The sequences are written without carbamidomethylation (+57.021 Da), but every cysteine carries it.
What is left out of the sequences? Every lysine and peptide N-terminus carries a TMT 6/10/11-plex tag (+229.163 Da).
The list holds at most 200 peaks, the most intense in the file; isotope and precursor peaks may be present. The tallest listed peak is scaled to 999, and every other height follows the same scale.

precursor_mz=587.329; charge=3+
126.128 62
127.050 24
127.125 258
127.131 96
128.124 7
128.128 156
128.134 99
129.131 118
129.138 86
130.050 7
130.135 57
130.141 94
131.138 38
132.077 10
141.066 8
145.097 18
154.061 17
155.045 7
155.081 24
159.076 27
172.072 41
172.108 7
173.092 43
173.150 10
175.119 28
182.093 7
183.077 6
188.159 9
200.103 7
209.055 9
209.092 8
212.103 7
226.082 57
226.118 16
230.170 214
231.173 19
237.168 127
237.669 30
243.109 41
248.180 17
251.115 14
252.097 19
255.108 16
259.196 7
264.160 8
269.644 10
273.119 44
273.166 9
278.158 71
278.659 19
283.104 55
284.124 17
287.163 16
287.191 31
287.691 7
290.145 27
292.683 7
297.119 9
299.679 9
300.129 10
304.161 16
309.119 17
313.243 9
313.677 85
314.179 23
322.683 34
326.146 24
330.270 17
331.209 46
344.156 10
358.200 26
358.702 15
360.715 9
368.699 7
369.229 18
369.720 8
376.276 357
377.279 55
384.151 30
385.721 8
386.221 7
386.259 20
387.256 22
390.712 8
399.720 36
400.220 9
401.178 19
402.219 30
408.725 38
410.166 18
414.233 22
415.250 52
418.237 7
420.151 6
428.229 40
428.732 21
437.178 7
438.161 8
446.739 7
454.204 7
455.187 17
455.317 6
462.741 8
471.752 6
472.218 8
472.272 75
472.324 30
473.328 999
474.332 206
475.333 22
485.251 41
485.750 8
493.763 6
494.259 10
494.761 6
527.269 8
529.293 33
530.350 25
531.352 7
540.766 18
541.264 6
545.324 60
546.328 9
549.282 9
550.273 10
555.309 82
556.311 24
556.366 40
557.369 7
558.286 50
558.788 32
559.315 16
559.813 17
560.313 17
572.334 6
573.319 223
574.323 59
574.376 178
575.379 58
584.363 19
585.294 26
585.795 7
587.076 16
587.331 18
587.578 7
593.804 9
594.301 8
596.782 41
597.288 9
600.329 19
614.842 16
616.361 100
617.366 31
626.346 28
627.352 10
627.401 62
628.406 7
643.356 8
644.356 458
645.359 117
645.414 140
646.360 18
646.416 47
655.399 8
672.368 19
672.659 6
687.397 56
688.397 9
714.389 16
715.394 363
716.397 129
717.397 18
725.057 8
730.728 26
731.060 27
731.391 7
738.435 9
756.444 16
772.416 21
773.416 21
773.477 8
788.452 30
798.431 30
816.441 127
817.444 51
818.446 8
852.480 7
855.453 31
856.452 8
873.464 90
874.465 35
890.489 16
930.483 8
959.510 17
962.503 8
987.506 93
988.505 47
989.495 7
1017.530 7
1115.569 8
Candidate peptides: {"GQGTAATGNQATPK": 0.99}
Modifications: only the fixed ones
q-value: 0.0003
Source protein: FK506-binding protein 15 (FKBP15, Q5T1M5)
Protein positions: 50-63
Measured neutral mass: 1758.965 Da
Fragment annotation: reporter 126.128; reporter 127.125; reporter 127.131; reporter 128.124; reporter 128.128; reporter 128.134; reporter 129.131; reporter 129.138; reporter 130.135; reporter 130.141; reporter 131.138; int. GT-H2O 141.066; int. TA-CO 145.097; int. TA-H2O 155.081; int. GT 159.076; int. GN 172.072; int. QA-CO 172.108; int. TA 173.092; int. QA 200.103; tag ion 230.170; tag ion iso1 231.173; y2 2+ 237.168; y2 2+ iso1 237.669; int. NQ 243.109; int. TGN-H2O 255.108; a1 259.196; int. TGN 273.119; b1 287.191; int. GNQ 300.129; int. ATGN 344.156; y1 376.276; y1 iso1 377.279; a2 387.256; int. TGNQ 401.178; b2 415.250; y2-H2O 455.317; b3 472.272; y2 473.328; y2 iso1 474.332; y2 iso2 475.333; a4 545.324; a4 iso1 546.328; b4-H2O 555.309; b4-H2O iso1 556.311; y3-H2O 556.366; y3-H2O iso1 557.369; b4 573.319; b4 iso1 574.323; y3 574.376; y3 iso1 575.379; prec 3+ 587.331; a5 616.361; a5 iso1 617.366; b5-H2O 626.346; b5-H2O iso1 627.352; y4-H2O 627.401; y4-H2O iso1 628.406; b5 644.356; b5 iso1 645.359; y4 645.414; b5 iso2 646.360; y4 iso1 646.416; a6 687.397; a6 iso1 688.397; b6 715.394; b6 iso1 716.397; b6 iso2 717.397; y5-NH3 756.444; y5 773.477; a7 788.452; b7-H2O 798.431; b7 816.441; b7 iso1 817.444; b7 iso2 818.446; b8-H2O 855.453; b8-H2O iso1 856.452; b8 873.464; b8 iso1 874.465; a9 959.510; b9 987.506; b9 iso1 988.505; b10 1115.569

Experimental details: Biological source: Homo sapiens. Conditions of this sample: material: lung tissue; clinical group: never-smoker lung adenocarcinoma without EGFR or ALK alteration; extract: tryptic peptides, high-pH reversed-phase fraction, global proteome; fraction: 12. The peptides come from proteins digested with trypsin. The measurements used Q Exactive as the mass spectrometer and HCD for fragmentation.